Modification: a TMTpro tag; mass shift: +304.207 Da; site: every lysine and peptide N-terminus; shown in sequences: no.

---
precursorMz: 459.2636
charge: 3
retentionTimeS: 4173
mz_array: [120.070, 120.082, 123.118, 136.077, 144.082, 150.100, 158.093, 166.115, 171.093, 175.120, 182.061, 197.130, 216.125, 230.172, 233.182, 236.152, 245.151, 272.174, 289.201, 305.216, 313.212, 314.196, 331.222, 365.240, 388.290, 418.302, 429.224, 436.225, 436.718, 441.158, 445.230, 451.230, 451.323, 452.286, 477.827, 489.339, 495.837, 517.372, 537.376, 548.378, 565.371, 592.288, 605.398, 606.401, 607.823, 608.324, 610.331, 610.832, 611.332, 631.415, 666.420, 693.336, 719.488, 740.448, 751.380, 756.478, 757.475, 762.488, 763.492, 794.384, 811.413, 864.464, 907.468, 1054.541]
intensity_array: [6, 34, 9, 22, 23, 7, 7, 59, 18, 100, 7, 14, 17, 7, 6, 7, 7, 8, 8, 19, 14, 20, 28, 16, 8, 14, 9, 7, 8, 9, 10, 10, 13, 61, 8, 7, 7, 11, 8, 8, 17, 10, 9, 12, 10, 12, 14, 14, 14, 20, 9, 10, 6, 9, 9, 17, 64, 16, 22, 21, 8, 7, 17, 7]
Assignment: FLTTYDRR
Probability: 95%
PTMs: only the fixed ones; Formula: C56[13C]7H99N15[15N]2O17; Error: +7.9 ppm; Explained intensity: 47%; Bonds covered: 5 of 7; Source protein: Phosphatidylinositol 5-phosphate 4-kinase type-2 beta (Pip4k2b, Q80XI4); Location: 139-146; Taxon: Mus musculus
Peak assignments: imm F = 120.082; imm Y = 136.077; y1-NH3 = 158.093; y2^2 = 166.115; y1 = 175.120; cleaved tag = 305.216; y2-H2O = 313.212; y2-NH3 = 314.196; y2 = 331.222; y3-NH3 = 429.224; b1 = 452.286; a2 = 537.376; b2 = 565.371; y4-NH3 = 592.288; b3 = 666.420; y5-NH3 = 693.336; y6-NH3 = 794.384; y6 = 811.413; y7-NH3 = 907.468

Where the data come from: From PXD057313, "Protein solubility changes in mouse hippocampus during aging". The sample analysed here came from Mus musculus. Sample details: run type: fraction series; material: hippocampus; fraction: 10. Protein cleavage by trypsin. Peptides were fragmented with HCD and the spectra were recorded on Orbitrap Exploris 480.